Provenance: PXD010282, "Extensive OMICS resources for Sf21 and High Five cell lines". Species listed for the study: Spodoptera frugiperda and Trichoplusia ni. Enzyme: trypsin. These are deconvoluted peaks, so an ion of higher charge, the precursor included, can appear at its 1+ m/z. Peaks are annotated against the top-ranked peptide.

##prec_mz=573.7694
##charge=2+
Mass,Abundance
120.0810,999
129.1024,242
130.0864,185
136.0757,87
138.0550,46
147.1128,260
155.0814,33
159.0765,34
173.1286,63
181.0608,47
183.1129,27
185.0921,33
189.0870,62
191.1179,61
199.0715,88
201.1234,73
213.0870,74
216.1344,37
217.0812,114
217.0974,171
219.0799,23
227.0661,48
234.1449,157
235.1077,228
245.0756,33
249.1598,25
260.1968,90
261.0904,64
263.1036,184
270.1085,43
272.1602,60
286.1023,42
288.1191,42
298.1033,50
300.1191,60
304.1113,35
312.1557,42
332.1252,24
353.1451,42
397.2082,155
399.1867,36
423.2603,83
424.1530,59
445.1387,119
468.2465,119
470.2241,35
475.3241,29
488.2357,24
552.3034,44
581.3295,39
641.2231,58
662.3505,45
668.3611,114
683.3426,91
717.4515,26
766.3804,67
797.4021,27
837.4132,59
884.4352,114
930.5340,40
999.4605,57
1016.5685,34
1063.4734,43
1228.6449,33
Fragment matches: [(120.0810, "Imm-F"), (129.1024, "y1-H2O"), (130.0864, "y1-NH3"), (136.0757, "Imm-Y"), (147.1128, "y1"), (173.1286, "SL-CO internal"), (183.1129, "SL-H2O internal"), (189.0870, "SE-CO internal"), (199.0715, "SE-H2O internal"), (201.1234, "SL internal"), (216.1344, "y2-H2O"), (217.0812, "SE internal"), (234.1449, "y2"), (235.1077, "a2"), (263.1036, "b2"), (272.1602, "SLA internal"), (286.1023, "SES-H2O internal"), (304.1113, "SES internal"), (332.1252, "b3-H2O"), (397.2082, "y3"), (468.2465, "y4"), (581.3295, "y5"), (668.3611, "y6"), (797.4021, "y7"), (884.4352, "y8"), (999.4605, "y9")]
First choice: FDSESLAYSK
Probability correct: 99%
Mods: none; Calculated mass: 1145.5241 Da; Cleavages seen: 9 of 9; Neutral mass: 1145.524 Da